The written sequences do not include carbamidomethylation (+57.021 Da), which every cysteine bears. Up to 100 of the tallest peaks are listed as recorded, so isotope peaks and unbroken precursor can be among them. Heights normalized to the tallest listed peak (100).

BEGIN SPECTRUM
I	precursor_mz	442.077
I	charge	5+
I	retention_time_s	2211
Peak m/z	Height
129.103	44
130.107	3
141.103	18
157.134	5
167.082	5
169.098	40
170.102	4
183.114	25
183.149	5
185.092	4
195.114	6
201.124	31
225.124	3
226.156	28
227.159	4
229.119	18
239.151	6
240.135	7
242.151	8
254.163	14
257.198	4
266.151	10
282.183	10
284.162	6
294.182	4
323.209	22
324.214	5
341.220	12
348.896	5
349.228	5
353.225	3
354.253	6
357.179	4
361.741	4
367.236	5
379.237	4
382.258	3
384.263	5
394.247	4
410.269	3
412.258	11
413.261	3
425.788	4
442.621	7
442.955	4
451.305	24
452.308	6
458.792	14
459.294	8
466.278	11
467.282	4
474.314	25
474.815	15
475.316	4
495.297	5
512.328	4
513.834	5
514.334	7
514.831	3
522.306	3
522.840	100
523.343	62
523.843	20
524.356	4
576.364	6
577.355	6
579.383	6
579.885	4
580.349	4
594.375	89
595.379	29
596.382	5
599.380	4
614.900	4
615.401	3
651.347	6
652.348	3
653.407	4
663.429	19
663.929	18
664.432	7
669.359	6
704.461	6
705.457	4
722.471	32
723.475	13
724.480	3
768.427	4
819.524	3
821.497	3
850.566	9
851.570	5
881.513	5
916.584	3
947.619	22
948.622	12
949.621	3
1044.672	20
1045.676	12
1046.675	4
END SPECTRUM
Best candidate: LDLQKPSVPAIPPKKPRPPK, high
Modifications: none | Molecular formula: C103H176N28O25 | Calculated monoisotopic mass: 2205.3361 Da | Protein: SH3 domain-containing kinase-binding protein 1 (SH3KBP1, Q96B97) | Order taken from the database: L1-D2, L3-V8, P16-R17, P18-K20
Assignments:
m/z 129.10: y1-H2O
m/z 130.11: y1-H2O M+1
m/z 141.10: int(PA-CO)
m/z 167.08: int(PS-H2O)
m/z 169.10: int(PA)
m/z 170.10: int(PA) M+1
m/z 185.09: int(PS)
m/z 195.11: int(PP)
m/z 201.12: a2
m/z 226.16: y2-H2O
m/z 227.16: y2-H2O M+1
m/z 229.12: b2
m/z 242.15: int(LQ)
m/z 254.16: int(PR)
m/z 257.20: int(KK)
m/z 266.15: int(PSV-H2O)
m/z 282.18: int(PAI)
m/z 284.16: int(PSV)
m/z 323.21: y3-H2O
m/z 324.21: y3-H2O M+1
m/z 341.22: y3
m/z 348.90: y9+++
m/z 349.23: y9+++ M+1
m/z 353.23: y6-NH3++
m/z 354.25: int(PKK)
m/z 357.18: int(DLQ)
m/z 361.74: y6++
m/z 379.24: int(PAIP)
m/z 382.26: int(KPR)
m/z 410.27: y11+++
m/z 412.26: int(KPSV)
m/z 413.26: int(KPSV) M+1
m/z 425.79: y7++
m/z 451.31: int(PPKK)
m/z 452.31: int(PPKK) M+1
m/z 474.31: y8++
m/z 474.82: y8++ M+1
m/z 475.32: y8++ M+2
m/z 522.84: y9++
m/z 523.34: y9++ M+1
m/z 523.84: y9++ M+2
m/z 579.38: y10++
m/z 579.89: y10++ M+1
m/z 580.35: b5-H2O
m/z 594.38: y5
m/z 595.38: y5 M+1
m/z 596.38: y5 M+2
m/z 614.90: y11++
m/z 615.40: y11++ M+1
m/z 663.43: y12++
m/z 663.93: y12++ M+1
m/z 664.43: y12++ M+2
m/z 704.46: int(PPKKPR)
m/z 722.47: y6
m/z 723.48: y6 M+1
m/z 724.48: y6 M+2
m/z 850.57: y7
m/z 851.57: y7 M+1
m/z 881.51: b8
m/z 947.62: y8
m/z 948.62: y8 M+1
m/z 949.62: y8 M+2
m/z 1044.67: y9
m/z 1045.68: y9 M+1
m/z 1046.68: y9 M+2

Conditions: The specimen is from Homo sapiens. Proteins were cut into peptides with trypsin. Fragmentation method: HCD.